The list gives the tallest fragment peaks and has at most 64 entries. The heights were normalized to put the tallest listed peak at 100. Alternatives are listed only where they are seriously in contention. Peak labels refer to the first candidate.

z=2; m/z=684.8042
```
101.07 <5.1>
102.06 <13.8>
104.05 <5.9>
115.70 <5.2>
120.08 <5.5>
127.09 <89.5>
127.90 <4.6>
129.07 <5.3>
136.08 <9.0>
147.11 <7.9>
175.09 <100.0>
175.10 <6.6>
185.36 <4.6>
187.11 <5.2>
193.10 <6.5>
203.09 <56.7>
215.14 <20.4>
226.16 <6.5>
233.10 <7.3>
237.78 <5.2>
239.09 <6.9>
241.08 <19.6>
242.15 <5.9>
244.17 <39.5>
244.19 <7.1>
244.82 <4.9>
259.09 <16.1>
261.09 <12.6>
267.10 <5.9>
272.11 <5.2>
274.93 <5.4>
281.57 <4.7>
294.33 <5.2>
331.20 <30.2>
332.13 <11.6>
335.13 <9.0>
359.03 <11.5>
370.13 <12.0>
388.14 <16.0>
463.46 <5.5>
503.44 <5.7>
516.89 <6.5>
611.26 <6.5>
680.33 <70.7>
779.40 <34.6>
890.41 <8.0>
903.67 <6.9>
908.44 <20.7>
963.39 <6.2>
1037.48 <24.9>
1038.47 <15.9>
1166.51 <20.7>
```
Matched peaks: 147.11 y1, 244.17 y2, 331.20 y3, 680.33 y6, 779.40 y7, 908.44 y8, 1037.48 y9, 203.09 b2, 332.13 b3, 226.16 y2-H2O, 175.09 a2, 233.10 internal ME-CO, 241.08 internal EE-H2O, 259.09 internal EE, 261.09 internal ME, 370.13 internal EEE-H2O, 388.14 internal EEE, 102.06 imm. E, 104.05 imm. M, 136.08 imm. Y
Candidate: AMEEEVGYESPK
Confidence: secure, 99%
Mods: none
Mass error: +1.7 ppm
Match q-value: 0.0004
Residues whose order the peaks leave open: A1-M2, G7-E9

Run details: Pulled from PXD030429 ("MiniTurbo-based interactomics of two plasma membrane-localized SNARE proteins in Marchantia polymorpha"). Sample species: Marchantia polymorpha. Proteins were proteolysed with trypsin. Spectra from Q Exactive, fragmentation method HCD.